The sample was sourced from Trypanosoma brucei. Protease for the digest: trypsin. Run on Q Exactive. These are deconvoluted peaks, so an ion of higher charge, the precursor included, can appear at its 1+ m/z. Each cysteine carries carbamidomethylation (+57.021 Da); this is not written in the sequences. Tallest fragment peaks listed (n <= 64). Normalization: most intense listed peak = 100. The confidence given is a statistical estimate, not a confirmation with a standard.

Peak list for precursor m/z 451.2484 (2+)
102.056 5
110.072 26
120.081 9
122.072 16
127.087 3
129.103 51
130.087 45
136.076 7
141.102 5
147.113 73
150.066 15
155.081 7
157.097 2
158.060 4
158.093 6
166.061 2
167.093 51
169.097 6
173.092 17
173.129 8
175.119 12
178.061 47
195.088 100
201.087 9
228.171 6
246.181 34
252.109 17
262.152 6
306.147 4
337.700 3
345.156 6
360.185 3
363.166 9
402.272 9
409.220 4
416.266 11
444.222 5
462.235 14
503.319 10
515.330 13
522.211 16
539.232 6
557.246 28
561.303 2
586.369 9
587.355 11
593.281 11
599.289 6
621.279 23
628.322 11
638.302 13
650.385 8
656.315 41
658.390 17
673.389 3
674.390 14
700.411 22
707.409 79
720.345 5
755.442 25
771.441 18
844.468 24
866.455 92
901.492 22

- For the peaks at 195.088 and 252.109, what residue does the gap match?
  Observed 57.021, residue mass 57.021, matched to glycine (G).

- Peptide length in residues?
  9 residues in total.

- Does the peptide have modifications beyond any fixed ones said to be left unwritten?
  No, none to report.

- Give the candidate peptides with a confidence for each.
  GHGFTGVVK [0.99]

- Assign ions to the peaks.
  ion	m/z
immonium H	110.072
immonium F	120.081
y1-H2O	129.103
y1-NH3	130.087
y1	147.113
internal GV	157.097
a2	167.093
b2	195.088
y2-H2O	228.171
y2	246.181
b3	252.109
internal GFT	306.147
internal GFTG	363.166
y4	402.272
y5	503.319
b6-H2O	539.232
b6	557.246
a7	628.322
b7-H2O	638.302
y6	650.385
b7	656.315
y7	707.409
y8	844.468
parent	901.492

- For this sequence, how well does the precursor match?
  Taking 451.2482 as the calculated m/z, the error equals +0.5 ppm.